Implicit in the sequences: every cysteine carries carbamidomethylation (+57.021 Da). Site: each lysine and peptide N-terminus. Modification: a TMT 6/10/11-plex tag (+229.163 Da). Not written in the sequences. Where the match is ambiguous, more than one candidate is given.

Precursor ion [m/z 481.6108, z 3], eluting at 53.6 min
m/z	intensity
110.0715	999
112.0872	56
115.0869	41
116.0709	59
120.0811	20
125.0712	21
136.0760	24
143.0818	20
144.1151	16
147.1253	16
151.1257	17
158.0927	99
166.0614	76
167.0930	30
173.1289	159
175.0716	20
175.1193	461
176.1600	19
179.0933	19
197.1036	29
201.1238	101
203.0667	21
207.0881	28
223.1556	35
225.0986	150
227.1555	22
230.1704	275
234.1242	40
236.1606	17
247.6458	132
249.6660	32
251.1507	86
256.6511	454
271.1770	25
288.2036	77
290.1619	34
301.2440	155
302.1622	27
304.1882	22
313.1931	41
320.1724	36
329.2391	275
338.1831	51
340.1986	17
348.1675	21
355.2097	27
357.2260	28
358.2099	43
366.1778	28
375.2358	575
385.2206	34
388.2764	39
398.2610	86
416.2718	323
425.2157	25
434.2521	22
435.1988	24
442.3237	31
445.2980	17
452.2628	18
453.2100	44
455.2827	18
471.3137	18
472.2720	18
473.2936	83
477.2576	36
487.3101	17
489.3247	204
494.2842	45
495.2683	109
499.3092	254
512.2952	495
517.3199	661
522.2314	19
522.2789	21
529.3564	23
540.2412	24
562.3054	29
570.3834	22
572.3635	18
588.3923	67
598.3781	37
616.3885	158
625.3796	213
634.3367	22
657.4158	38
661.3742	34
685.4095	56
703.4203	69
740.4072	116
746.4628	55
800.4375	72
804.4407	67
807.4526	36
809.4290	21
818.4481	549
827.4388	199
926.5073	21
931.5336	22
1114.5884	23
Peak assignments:
110.0715 → immonium H
112.0872 → immonium R-NH3
158.0927 → y1-NH3+
173.1289 → TV-CO internal
175.0716 → SD-CO internal
175.1193 → y1+
197.1036 → HS-CO internal
201.1238 → TV internal
203.0667 → SD internal
207.0881 → HS-H2O internal
223.1556 → IH-CO internal
225.0986 → HS internal
230.1704 → cleaved tag
247.6458 → y4-H2O++
251.1507 → IH internal
256.6511 → y4++
271.1770 → y2-NH3+
288.2036 → y2+
301.2440 → a1+
304.1882 → y5-H2O++
313.1931 → y5++
320.1724 → IHS-H2O internal
329.2391 → b1+
338.1831 → IHS internal
357.2260 → y3-H2O+
358.2099 → y3-NH3+
366.1778 → DIH internal
375.2358 → y3+
388.2764 → a2+
398.2610 → b2-H2O+
416.2718 → b2+
453.2100 → SDIH internal
489.3247 → a3+
494.2842 → y4-H2O+
495.2683 → y4-NH3+
499.3092 → b3-H2O+
512.2952 → y4+
517.3199 → b3+
588.3923 → a4+
598.3781 → b4-H2O+
616.3885 → b4+
625.3796 → y5+
685.4095 → b5-H2O+
703.4203 → b5+
740.4072 → y6+
800.4375 → b6-H2O+
809.4290 → y7-H2O+
818.4481 → b6+
827.4388 → y7+
926.5073 → y8+
931.5336 → b7+
1114.5884 → y10+
Candidate peptides:
- VSTVSDIHSLR - 0.99
Elemental formula: C59[13C]4H108N17[15N]O20; Monoisotopic mass: 1441.8092 Da; Explained intensity: 86%; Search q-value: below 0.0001; Observed mass: 1441.811 Da; Residues whose order the peaks leave open: none

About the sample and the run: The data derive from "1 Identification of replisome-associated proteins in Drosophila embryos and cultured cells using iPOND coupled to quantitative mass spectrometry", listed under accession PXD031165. The sample analysed here came from Drosophila melanogaster. Sample conditions: extract: iPOND streptavidin pull-down of EdU-labelled nascent chromatin; multiplexed conditions: EdU pulse and thymidine chase replicates. Cleavage enzyme: trypsin. Fragmentation was carried out by HCD.